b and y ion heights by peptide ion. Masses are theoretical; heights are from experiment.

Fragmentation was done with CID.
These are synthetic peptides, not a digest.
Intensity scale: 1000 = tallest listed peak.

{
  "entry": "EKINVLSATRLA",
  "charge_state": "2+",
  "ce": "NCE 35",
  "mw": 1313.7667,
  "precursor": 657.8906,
  "mz_array": [258.145, 349.216, 359.240, 371.229, 428.250, 460.288, 485.272, 529.322, 531.325, 556.825, 584.340, 593.369, 613.367, 618.357, 697.424, 731.441, 784.456, 830.509, 855.493, 944.552, 956.541, 1057.636, 1112.642],
  "intensity_array": [50, 20, 80, 210, 30, 160, 60, 50, 200, 410, 200, 190, 430, 700, 110, 1000, 70, 210, 80, 510, 40, 370, 30],
  "ion": ["b2", "b6^2", "y3", "b3", "b8^2", "y4", "b4", "y10^2", "y5", "b10^2", "b5", "y11^2", "b11^2", "y6", "b6", "y7", "b7", "y8", "b8", "y9", "b9", "y10", "b10"]
}

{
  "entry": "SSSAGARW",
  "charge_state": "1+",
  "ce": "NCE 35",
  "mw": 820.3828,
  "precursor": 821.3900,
  "mz_array": [333.140, 361.198, 390.162, 432.235, 461.199, 489.257, 560.294, 617.300, 647.326, 734.358],
  "intensity_array": [30, 20, 80, 40, 110, 30, 170, 1000, 110, 10],
  "ion": ["b4", "y2", "b5", "y3", "b6", "y4", "y5", "b7", "y6", "y7"]
}

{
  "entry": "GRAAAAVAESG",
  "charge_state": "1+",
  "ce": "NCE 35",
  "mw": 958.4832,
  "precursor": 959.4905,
  "mz_array": [285.167, 356.204, 363.151, 427.241, 498.278, 597.347, 668.384, 675.331, 797.426, 884.458, 902.469],
  "intensity_array": [50, 90, 40, 40, 70, 130, 190, 30, 1000, 210, 110],
  "ion": ["b3", "b4", "y4", "b5", "b6", "b7", "b8", "y8", "b9", "b10", "y10"]
}